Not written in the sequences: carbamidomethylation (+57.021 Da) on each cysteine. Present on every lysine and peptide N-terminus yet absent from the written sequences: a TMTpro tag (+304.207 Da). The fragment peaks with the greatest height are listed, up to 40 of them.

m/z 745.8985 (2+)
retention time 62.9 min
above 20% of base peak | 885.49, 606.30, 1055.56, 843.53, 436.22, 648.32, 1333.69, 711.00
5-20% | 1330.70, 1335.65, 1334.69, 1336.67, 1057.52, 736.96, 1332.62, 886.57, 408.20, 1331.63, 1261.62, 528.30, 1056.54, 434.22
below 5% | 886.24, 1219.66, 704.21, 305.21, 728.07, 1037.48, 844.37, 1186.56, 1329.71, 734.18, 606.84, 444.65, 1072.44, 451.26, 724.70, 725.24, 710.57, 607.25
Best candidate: EGDPNAIAFPR (0.90)
Elemental formula: C60[13C]7H104N16[15N]2O20
Mass error: -1.7 ppm
Explained intensity: 47%
Bond coverage: 4 of 10
Precursor neutral mass: 1489.782 Da
Residues whose order the peaks leave open: G2-D3, P4-A8, P10-R11
Interpreted peaks:
885.49: y8
1057.52: y10
434.22: b1
606.30: b3
1072.44: b8
1219.66: b9
1055.56: b8-NH3
736.96: parent-H2O++
1056.54: b8-NH3 isotope

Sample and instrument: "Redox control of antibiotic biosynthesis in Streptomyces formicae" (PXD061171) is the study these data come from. Source organism: Streptomyces formicae. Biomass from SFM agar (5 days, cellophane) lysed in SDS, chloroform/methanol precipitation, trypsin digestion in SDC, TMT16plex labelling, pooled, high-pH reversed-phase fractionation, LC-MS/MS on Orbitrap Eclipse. The protease used was trypsin. Tandem mass spectra were obtained on Orbitrap Eclipse by means of CID fragmentation. The fragment scans are low resolution (about ±0.5 m/z).